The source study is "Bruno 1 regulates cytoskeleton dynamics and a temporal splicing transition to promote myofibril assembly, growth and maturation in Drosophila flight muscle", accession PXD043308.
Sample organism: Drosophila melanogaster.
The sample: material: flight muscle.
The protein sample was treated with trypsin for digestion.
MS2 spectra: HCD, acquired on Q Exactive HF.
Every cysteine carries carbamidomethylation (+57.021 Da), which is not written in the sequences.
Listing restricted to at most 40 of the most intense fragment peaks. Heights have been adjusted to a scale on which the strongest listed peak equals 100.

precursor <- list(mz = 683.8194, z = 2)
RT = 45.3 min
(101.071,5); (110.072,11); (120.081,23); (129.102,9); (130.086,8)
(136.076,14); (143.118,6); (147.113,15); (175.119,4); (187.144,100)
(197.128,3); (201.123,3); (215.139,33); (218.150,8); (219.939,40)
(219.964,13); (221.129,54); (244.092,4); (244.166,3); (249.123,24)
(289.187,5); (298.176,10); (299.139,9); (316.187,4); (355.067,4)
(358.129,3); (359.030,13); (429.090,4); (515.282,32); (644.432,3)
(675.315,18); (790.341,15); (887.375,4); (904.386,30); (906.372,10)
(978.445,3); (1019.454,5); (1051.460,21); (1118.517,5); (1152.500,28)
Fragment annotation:
m/z 120.081: immonium F
m/z 129.102: y1-H2O
m/z 130.086: y1-NH3
m/z 147.113: y1
m/z 187.144: a2
m/z 197.128: b2-H2O
m/z 201.123: y2-NH3
m/z 215.139: b2
m/z 218.150: y2
m/z 221.129: internal TF-CO
m/z 249.123: internal TF
m/z 289.187: y3
m/z 298.176: b3-H2O
m/z 316.187: b3
m/z 515.282: y5
m/z 675.315: y6
m/z 790.341: y7
m/z 904.386: y8
m/z 1051.460: y9
m/z 1152.500: y10
Possible identities:
* TLTFNDCPEAAK	99%
Chemical formula: C58H91N15O21S; Calculated monoisotopic mass: 1365.6235 Da; Explained intensity: 73%; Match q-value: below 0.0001; Observed mass: 1365.624 Da